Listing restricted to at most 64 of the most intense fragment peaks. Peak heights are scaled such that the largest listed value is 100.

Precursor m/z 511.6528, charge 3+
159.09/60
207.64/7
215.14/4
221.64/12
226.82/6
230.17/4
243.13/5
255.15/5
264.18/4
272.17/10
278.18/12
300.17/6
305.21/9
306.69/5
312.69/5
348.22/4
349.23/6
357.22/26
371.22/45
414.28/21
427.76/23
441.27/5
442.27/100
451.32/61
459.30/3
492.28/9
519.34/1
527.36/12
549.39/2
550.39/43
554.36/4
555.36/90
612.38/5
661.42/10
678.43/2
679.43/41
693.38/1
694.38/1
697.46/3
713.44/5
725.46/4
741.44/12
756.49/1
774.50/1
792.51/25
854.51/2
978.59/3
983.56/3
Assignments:
mz,ion
451.32,y1+
550.39,y2+
679.43,y3+
792.51,y4+
978.59,y5+
442.27,b1+
221.64,b1++
555.36,b2+
278.18,b2++
741.44,b3+
371.22,b3++
854.51,b4+
427.76,b4++
983.56,b5+
492.28,b5++
661.42,y3-H2O+
774.50,y4-H2O+
414.28,a1+
527.36,a2+
713.44,a3+
215.14,int(LE-CO)
243.13,int(LE)
272.17,int(LW-CO)
300.17,int(LW)
159.09,Imm-W
305.21,whole tag
Proposed peptide: [+304.2071]-HLWLEVK[+304.2071] 99%
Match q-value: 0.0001
Neutral mass: 1531.937 Da

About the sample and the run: Protease for the digest: trypsin. The experiment used Orbitrap Fusion Lumos as its mass spectrometer.